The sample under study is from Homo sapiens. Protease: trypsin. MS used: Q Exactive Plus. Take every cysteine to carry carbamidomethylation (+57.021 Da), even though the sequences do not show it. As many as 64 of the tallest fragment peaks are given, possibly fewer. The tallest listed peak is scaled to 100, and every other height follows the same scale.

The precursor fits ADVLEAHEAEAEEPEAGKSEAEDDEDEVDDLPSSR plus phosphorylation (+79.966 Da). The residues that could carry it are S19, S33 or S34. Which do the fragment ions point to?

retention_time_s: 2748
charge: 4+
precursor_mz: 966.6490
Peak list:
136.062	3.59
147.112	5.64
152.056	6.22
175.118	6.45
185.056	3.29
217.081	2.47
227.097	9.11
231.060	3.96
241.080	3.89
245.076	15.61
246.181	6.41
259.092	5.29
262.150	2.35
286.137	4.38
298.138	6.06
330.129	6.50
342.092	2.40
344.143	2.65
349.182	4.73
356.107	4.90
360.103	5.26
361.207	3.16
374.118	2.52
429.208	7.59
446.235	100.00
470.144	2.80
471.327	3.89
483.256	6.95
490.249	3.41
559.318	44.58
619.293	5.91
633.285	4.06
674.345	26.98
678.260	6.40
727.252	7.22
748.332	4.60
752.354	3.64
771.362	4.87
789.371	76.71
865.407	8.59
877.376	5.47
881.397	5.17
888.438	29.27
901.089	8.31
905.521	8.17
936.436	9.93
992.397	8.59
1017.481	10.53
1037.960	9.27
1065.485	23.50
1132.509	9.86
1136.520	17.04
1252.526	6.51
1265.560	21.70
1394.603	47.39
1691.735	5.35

The evidence from y4 at 446.235, y5 at 559.318 and y7 at 789.371 fits S19 and not S33. The site that agrees with y4 at 446.235, y5 at 559.318 and y7 at 789.371 is S19 and not S34. The modification is assigned to S19: ADVLEAHEAEAEEPEAGKS[+79.9663]EAEDDEDEVDDLPSSR.

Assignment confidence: firm, 99%
Peak identities:
* 175.118 = y1
* 217.081 = ED-28 internal
* 231.060 = DD internal
* 241.080 = EE-18 internal
* 245.076 = ED internal
* 259.092 = EE internal
* 262.150 = y2
* 286.137 = b3
* 298.138 = PEA internal
* 330.129 = EAE internal
* 342.092 = EDD-18 internal
* 344.143 = DEV internal
* 349.182 = y3
* 356.107 = EDE-18 internal
* 360.103 = EDD internal
* 374.118 = EDE internal
* 429.208 = y4-17
* 446.235 = y4
* 483.256 = PEAGK internal
* 559.318 = y5
* 633.285 = b12^2+
* 674.345 = y6
* 771.362 = y7-18
* 789.371 = y7
* 865.407 = b8
* 888.438 = y8
* 936.436 = b9
* 1017.481 = y9
* 1037.960 = b20-98^2+
* 1065.485 = b10
* 1132.509 = y10
* 1136.520 = b11
* 1265.560 = b12
* 1394.603 = b13
* 1691.735 = b16